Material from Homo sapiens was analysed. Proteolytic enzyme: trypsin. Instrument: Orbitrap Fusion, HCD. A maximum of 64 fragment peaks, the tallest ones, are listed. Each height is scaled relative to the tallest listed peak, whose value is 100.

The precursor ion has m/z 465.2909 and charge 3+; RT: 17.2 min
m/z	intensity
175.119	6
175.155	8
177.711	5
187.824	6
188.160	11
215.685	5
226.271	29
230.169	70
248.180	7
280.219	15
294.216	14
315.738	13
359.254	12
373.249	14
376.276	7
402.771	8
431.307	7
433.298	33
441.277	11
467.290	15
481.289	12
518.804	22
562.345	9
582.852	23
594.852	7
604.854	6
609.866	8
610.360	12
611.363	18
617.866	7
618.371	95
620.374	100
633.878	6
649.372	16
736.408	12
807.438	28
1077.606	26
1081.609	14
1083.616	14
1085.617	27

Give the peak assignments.
376.276 = y1; 433.298 = y2; 562.345 = y3; 649.372 = y4; 736.408 = y5; 807.438 = y6; 294.216 = b1^2; 373.249 = b3^2; 481.289 = b5^2; 359.254 = y1-NH3; 230.169 = whole tag

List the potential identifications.
[TMT6plex]-K[TMT6plex]ASSEGK[TMT6plex] 99%

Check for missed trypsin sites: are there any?
The missed-cleavage count is 1, with no cut after K1.